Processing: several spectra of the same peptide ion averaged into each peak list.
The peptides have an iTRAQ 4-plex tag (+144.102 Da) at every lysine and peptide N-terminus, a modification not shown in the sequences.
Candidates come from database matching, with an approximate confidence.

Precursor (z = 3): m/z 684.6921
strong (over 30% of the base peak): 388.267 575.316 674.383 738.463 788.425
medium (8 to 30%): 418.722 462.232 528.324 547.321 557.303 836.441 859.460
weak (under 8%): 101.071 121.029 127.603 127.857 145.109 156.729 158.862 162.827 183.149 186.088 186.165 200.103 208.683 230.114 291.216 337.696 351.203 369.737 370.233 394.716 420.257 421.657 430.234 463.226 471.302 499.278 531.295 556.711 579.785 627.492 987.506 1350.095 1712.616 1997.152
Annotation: y1 +K 291.216, y2 +P 388.267, y6 836.441, y6^2+ 418.722, b3 +SET 462.232, b4 +L 575.316, b5 +V 674.383, b6 +N 788.425, b7 +A 859.460, b8 +Q 987.506, y3-98 471.302, y4-98 528.324, y6-98 738.463, y6-98^2+ 369.737, y7-98^2+ 420.257, b4-18 557.303, a4 547.321, internal NA 186.088, internal AQ 200.103, internal QT 230.114, imm(Q) 101.071, whole tag 145.109, y6-98^2+ 13C 370.233
Ranking:
1) SETLVNAQQTPLGT[Phospho]PK 99%
PTMs: phosphorylation on T14 | Elemental formula: C80[13C]6H147N22[15N]2O31P | Monoisotopic mass: 2051.0544 Da | Bond coverage: 9 of 15 | Protein match: Paralemmin-1 (Palm, Q9Z0P4) | Taxon: Mus musculus

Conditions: The sample comes from Mus musculus. The technique used to fragment the peptides was HCD.